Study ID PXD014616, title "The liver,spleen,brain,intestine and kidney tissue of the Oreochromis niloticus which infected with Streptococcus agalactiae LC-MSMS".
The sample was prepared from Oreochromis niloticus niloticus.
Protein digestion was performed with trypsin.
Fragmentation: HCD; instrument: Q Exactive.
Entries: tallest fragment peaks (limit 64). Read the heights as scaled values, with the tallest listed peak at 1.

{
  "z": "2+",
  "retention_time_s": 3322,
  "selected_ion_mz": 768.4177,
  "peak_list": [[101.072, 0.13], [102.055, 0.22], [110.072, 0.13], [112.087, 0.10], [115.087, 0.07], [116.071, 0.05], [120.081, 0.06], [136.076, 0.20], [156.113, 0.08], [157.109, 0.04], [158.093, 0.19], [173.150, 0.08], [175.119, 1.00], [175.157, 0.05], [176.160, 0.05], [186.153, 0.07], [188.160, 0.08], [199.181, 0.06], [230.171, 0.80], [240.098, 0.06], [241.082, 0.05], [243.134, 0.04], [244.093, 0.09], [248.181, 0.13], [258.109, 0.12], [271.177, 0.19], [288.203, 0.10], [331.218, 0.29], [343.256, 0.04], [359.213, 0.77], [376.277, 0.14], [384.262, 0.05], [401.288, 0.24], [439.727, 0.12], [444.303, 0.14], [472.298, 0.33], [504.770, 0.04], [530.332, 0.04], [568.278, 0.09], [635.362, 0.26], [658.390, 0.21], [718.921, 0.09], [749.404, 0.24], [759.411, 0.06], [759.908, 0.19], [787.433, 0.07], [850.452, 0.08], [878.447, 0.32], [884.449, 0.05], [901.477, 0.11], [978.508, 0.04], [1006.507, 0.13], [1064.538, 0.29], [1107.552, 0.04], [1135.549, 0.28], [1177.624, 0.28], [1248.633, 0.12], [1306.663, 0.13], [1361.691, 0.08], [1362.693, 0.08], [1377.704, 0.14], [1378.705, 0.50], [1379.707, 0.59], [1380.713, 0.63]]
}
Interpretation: (tmt)-EIYNEQELLR (99%)
Modified residues: a TMT 6/10/11-plex tag on the N-terminus; Molecular formula: C65[13C]4H111N16[15N]O22; Precursor error: +0.9 ppm; Explained intensity: 69%; Cleavages seen: 9 of 9; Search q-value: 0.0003; Protein match: Eukaryotic translation initiation factor 3 subunit E (eif3ea, A0A669DSZ0); Protein positions: 48-57; Organism: Oreochromis niloticus; Residues the ladder does not order: none
Peak labels:
- 175.119: y1
- 230.171: cleaved tag
- 359.213: b1
- 472.298: b2
- 878.447: b5
- 331.218: a1
- 1064.538: y8
- 1177.624: y9
- 1135.549: b7
- 635.362: b3
- 401.288: y3
- 749.404: b4
- 102.055: immonium E
- 658.390: y5
- 136.076: immonium Y
- 158.093: y1-NH3
- 271.177: y2-NH3
- 759.908: prec-NH3++
- 444.303: a2
- 101.072: immonium Q
- 1006.507: b6
- 1248.633: b8
- 258.109: internal EQ
- 901.477: y7
- 288.203: y2
- 112.087: immonium R-NH3
- 244.093: internal NE
- 850.452: a5
- 787.433: y6
- 759.411: prec-H2O++
- 240.098: internal EQ-H2O
- 384.262: y3-NH3
- 884.449: y7-NH3
- 157.109: y1-H2O
- 978.508: a6
- 1107.552: a7
- 243.134: internal EL
- 530.332: y4